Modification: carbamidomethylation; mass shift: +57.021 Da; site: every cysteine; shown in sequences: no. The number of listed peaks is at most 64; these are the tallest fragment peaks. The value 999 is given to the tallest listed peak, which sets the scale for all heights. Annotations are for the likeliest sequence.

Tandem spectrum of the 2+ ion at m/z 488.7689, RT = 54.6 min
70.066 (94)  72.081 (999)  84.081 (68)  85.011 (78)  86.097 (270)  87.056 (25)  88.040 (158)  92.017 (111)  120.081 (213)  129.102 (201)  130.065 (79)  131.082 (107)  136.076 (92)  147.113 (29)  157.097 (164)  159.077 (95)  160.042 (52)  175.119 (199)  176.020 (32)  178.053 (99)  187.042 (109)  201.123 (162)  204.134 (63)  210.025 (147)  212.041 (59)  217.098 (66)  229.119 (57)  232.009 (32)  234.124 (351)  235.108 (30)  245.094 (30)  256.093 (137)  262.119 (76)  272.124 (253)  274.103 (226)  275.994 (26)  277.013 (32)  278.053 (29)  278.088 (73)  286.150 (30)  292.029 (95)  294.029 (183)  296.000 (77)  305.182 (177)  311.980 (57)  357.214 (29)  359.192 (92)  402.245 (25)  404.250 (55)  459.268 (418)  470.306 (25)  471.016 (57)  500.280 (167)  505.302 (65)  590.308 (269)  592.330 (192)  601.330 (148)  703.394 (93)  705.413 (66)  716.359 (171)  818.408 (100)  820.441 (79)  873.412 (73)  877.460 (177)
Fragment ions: 72.081 [immonium V]; 86.097 [immonium L/I]; 272.124 [b3]; 129.102 [a2]; 592.330 [y6]; 305.182 [y3]; 877.460 [y9]; 157.097 [b2]; 88.040 [immonium D]; 359.192 [internal TVTG]; 820.441 [y8]; 84.081 [immonium K-NH3]; 705.413 [y7]; 505.302 [y5]; 204.134 [y2]; 404.250 [y4]; 147.113 [y1]
Top candidate: VGDLSTVTGK, probability 0.99
Mods: none | Formula: C41H73N11O16 | Intensity explained: 39% | Cleavages seen: 9 of 9 | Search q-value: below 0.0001 | Protein: Small ribosomal subunit biogenesis GTPase RsgA (rsgA, Q9HUL3) | Location: 234-243 | Taxon: Pseudomonas aeruginosa | Precursor neutral mass: 975.523 Da | Order not shown by the fragments: none

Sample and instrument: The sample comes from Pseudomonas aeruginosa PAO1. Experimental condition: strain: PAO1; material: cell lysate; medium: iron-starvation medium. The protein sample was treated with trypsin for digestion. Instrument | Q Exactive.